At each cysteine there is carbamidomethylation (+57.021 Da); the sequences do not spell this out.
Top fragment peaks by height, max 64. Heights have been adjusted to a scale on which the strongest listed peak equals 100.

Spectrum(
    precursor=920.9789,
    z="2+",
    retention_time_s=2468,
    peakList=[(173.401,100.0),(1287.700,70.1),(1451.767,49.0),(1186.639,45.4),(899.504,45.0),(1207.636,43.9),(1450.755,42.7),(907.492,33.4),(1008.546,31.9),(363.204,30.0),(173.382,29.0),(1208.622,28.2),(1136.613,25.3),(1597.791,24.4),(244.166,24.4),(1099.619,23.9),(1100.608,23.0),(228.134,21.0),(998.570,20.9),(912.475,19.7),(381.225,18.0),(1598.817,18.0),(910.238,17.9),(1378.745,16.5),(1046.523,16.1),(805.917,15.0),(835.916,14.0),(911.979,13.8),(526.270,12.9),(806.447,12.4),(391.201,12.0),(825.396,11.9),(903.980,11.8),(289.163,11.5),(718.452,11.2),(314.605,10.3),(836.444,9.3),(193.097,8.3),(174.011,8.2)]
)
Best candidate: GIGYYTSTVYEIIHPK - secure, 99%
Modifications: none
Molecular formula: C87H129N19O25
Precursor error: +1.4 ppm
Share of listed intensity explained: 48%
Bond coverage: 10 of 15
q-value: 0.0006
Protein's organism: Ferrimicrobium acidiphilum
Neutral mass: 1839.943 Da
Order taken from the database: G1-I2, Y10-I13, P15-K16
What each peak is:
228.13  b3
244.17  y2
363.20  a4
381.23  y3
391.20  b4
835.92  y14++
899.50  y7
911.98  parent-H2O++
912.48  parent-NH3++
998.57  y8
1099.62  y9
1186.64  y10
1287.70  y11
1450.76  y12
1451.77  y12 M+1
1597.79  b14

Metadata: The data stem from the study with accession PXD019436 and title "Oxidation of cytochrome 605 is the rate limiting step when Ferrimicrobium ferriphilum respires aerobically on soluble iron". Taxonomy: Ferrimicrobium acidiphilum DSM 19497. The sample: run type: fraction series; strain: DSM 19497; material: cells; fraction: basic reverse phase fraction 03. Enzymatic digestion was performed using trypsin. Spectra were acquired by HCD fragmentation; the instrument was Orbitrap Fusion.